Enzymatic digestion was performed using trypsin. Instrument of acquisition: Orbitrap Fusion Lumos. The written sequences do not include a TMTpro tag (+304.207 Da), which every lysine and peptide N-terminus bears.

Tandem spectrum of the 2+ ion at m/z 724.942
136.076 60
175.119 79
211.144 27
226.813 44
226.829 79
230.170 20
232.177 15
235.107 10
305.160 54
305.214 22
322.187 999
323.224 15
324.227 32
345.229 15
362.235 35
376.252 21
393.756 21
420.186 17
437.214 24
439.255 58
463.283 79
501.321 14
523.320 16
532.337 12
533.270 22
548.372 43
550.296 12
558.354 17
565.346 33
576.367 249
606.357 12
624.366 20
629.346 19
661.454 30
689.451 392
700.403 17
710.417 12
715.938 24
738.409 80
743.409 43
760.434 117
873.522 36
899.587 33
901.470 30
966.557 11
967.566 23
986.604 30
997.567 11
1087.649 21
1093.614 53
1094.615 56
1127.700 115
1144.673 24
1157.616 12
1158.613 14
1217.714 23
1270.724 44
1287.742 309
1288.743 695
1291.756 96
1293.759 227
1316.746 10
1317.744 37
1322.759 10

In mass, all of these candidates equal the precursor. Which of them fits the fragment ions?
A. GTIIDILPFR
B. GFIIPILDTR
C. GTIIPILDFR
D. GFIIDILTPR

The peptide is GTIIPILDFR (C). b and y ions matched: 11 for A, 3 for B, 14 for C and 3 for D.

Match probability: 0.99
Ions assigned: y2+ at 322.187 | b4+ at 689.451 | b3+ at 576.367 | y6+ at 760.434 | b8+ at 1127.700 | y1+ at 175.119 | b2+ at 463.283 | internal PILD at 439.255 | y2-NH3+ at 305.160 | a3+ at 548.372 | y6-NH3+ at 743.409 | y7+ at 873.522 | b1+ at 362.235 | b6+ at 899.587 | internal IIP at 324.227 | y8+ at 986.604 | a4+ at 661.454 | internal IP at 211.144 | y3+ at 437.214 | parent-H2O++ at 715.938 | whole tag at 305.214 | y4-NH3+ at 533.270 | y9+ at 1087.649 | y3-NH3+ at 420.186 | b3-H2O+ at 558.354 | y4+ at 550.296